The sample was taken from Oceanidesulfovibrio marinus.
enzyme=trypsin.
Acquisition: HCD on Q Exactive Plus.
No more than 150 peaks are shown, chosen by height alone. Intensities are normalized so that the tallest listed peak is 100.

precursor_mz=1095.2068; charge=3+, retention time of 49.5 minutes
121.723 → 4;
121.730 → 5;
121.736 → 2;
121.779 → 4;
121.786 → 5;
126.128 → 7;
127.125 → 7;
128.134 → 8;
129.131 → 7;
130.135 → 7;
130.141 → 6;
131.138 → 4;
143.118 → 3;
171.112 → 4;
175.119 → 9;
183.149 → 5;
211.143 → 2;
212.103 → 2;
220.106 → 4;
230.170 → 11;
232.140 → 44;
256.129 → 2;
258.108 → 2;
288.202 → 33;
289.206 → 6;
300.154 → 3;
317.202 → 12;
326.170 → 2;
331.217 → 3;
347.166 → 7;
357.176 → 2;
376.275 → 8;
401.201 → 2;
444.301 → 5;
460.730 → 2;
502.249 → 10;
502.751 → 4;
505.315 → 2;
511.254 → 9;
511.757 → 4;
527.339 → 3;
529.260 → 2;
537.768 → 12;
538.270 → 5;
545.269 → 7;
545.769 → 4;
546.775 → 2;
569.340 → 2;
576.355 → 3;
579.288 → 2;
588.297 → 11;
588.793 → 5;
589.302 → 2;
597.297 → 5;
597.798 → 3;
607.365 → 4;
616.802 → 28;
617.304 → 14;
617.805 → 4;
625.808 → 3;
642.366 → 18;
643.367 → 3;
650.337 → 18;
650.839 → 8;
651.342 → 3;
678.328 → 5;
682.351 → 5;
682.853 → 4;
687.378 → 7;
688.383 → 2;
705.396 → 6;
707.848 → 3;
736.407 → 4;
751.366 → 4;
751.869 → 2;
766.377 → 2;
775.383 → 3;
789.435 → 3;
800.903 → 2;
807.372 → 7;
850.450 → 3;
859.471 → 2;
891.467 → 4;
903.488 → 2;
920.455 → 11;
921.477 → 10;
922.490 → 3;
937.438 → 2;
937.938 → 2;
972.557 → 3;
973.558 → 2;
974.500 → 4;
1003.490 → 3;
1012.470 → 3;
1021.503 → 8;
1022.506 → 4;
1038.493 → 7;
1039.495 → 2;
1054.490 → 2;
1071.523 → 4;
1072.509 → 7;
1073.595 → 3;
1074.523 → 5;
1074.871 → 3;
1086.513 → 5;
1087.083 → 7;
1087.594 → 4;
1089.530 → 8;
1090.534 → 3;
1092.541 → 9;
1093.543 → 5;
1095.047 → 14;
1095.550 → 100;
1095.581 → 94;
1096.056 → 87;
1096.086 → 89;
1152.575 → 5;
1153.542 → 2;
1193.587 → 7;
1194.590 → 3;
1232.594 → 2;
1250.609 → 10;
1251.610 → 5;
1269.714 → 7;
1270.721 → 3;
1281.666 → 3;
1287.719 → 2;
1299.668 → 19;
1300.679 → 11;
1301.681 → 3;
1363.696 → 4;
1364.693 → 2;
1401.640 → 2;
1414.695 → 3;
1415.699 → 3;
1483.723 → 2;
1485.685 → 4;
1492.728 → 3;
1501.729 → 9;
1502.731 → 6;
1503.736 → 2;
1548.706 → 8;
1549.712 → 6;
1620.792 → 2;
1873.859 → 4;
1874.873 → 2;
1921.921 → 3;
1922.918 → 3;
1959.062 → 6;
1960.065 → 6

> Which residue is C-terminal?
Residue: arginine (R).

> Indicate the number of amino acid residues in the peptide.
Its length is 29 residues.

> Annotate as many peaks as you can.
y1 +R 175.119 | y2 +I 288.202 | y6 687.378 | y8 +GF 891.467 | y9 +M[Oxidation] 1038.493 | b4 678.328 | b5 +E 807.372 | b6 +L 920.455 | b7 +T 1021.503 | b8 +A 1092.541 | b9 +T 1193.587 | b10 +G 1250.609 | b11 +I 1363.696 | b12 +E 1492.728 | b14 +GA 1620.792 | b17 +VSD 1921.921 | y9-CH4SO 974.500 | b7-H2O 1003.490 | b8-H2O 1074.523 | b10-H2O 1232.594 | a4 650.337 | prec-NH3+++ 1089.530 | int(EGA) 258.108 | int(GIE) 300.154 | int(DPI) 326.170 | int(GIEG) 357.176 | int(TGIE) 401.201 | whole tag 230.170 | reporter 126.128 | reporter 127.125 | reporter 128.134 | reporter 129.131 | reporter 130.135 | reporter 130.141 | reporter 131.138 | y2 isotope 289.206 | a4 isotope 651.342 | y6 isotope 688.383 | b7 isotope 1022.506 | y9 isotope 1039.495 | b8 isotope 1093.543 | b9 isotope 1194.590 | b10 isotope 1251.610 | b11 isotope 1364.693 | b17 isotope 1922.918

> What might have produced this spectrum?
[TMT6plex]-GFEDELTATGIEGAVSDPINM[Oxidation]GFVANDIR
Estimated probability: 99%
Apparently also in the isolation window: [TMT6plex]-SPIDFTFDSMDEAEK[TMT6plex]/2 at m/z 1095.54, with y1 376.275 | y2 505.315 | b3 527.339 | y3 576.355 | b4 642.366 | y4 705.396 | b5 789.435 | b8 1152.575 | y10 1401.640 | y11 1548.706 | y14 1873.859